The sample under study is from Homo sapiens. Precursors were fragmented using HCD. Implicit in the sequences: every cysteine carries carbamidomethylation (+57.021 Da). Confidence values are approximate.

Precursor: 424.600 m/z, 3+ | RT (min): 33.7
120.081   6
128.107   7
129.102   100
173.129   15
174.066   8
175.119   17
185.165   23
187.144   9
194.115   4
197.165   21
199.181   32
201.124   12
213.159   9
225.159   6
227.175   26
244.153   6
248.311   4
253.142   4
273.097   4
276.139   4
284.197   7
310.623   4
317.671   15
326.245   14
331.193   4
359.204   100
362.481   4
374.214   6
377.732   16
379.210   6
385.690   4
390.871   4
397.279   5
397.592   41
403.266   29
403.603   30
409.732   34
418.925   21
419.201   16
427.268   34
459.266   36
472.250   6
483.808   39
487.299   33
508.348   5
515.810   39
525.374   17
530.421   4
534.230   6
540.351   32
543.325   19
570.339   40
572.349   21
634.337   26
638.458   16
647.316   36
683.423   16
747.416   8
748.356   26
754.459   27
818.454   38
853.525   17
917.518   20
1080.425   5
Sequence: KLIVALM(+15.99)KPSR (prob. 0.99)
Elemental formula: C57H106N16O14S; Monoisotopic mass: 1270.7795 Da; Intensity explained: 62%; Protein: Annexin A5 (ANXA5, P08758); Measured neutral mass: 1270.778 Da; Stretches of unproven order: P9-S10
Peaks accounted for:
ion	m/z
y1	175.119
b2-NH3	225.159
y4(2+)	244.153
int(IVA)	284.197
y5(2+)	317.671
int(LIV)	326.245
y3	359.204
y6(2+)	374.214
y7-CH4SO(2+)	377.732
int(LIVA)	397.279
precursor-CH4SO(3+)	403.266
precursor-CH4SO(3+) M+1	403.603
y7(2+)	409.732
precursor-NH3(3+)	418.925
y8-CH4SO(2+)	427.268
y8(2+)	459.266
y9-CH4SO(2+)	483.808
y4	487.299
b5-NH3	508.348
y9(2+)	515.810
b5	525.374
y10-CH4SO(2+)	540.351
y5-CH4SO	570.339
y10(2+)	572.349
y5	634.337
b6	638.458
y6-CH4SO	683.423
y6	747.416
y7-CH4SO	754.459
y7	818.454
y8-CH4SO	853.525
y8	917.518